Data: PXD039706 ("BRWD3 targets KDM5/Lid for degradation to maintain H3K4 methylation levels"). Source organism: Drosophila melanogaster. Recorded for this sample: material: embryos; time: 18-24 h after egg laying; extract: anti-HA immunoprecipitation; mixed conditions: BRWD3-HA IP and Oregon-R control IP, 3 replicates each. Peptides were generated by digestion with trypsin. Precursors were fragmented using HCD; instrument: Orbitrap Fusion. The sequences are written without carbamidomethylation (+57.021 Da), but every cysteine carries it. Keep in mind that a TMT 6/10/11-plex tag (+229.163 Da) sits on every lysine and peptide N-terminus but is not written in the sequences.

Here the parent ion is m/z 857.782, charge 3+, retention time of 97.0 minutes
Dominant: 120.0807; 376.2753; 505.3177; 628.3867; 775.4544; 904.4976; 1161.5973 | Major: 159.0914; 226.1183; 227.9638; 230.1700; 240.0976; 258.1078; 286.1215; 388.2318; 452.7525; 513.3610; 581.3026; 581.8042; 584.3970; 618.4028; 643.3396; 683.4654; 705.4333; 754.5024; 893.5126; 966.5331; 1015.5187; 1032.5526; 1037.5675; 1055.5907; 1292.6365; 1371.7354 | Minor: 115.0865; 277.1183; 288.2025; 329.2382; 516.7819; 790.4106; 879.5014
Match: LQLVAGEDLSDWPQFPEELR (prob. 90%)
Modifications: only the fixed ones; Monoisotopic mass: 2570.3220 Da; Intensity explained: 31%; Cleavages seen: 8 of 19; Observed mass: 2570.324 Da
Marked peaks: imm F = 120.0807, imm W = 159.0914, whole tag = 230.1700, AGE-H2O internal = 240.0976, AGE internal = 258.1078, y2 = 288.2025, b3 = 584.3970, y5 = 643.3396, b4 = 683.4654, b5 = 754.5024, y6 = 790.4106, y8 = 1015.5187, b8 = 1055.5907